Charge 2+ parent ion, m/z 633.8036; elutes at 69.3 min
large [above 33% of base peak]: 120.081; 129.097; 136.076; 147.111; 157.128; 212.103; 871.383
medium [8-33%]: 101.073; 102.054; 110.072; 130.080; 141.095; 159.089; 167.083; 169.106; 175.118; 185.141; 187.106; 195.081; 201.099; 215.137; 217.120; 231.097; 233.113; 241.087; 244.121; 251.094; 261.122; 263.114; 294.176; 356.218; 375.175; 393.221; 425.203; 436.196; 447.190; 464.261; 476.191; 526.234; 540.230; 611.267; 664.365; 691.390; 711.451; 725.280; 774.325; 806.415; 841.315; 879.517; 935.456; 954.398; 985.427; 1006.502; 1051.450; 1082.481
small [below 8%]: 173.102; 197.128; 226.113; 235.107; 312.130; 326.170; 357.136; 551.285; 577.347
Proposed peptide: ALPNPYADYDK (confidence 0.99)
Molecular formula: C58H83N13O19
Calculated monoisotopic mass: 1265.5928 Da
Mass error: -0.1 ppm
Share of listed intensity explained: 26%
Backbone bonds with an ion: 8 of 10
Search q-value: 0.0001
Order not fixed by the main ion series: A1-L2, Y9-D10
Fragment matches:
871.383,y7
136.076,Y immonium
147.111,y1
611.267,y5
1082.481,y9
447.190,internal PYAD
725.280,internal PYADYD
985.427,y8
774.325,y6
425.203,y3
436.196,y7 2+
540.230,y4

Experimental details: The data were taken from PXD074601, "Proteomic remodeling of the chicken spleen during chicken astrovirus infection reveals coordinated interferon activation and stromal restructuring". Organism(s): Gallus gallus. Proteolytic enzyme: trypsin. These spectra were measured on Q Exactive.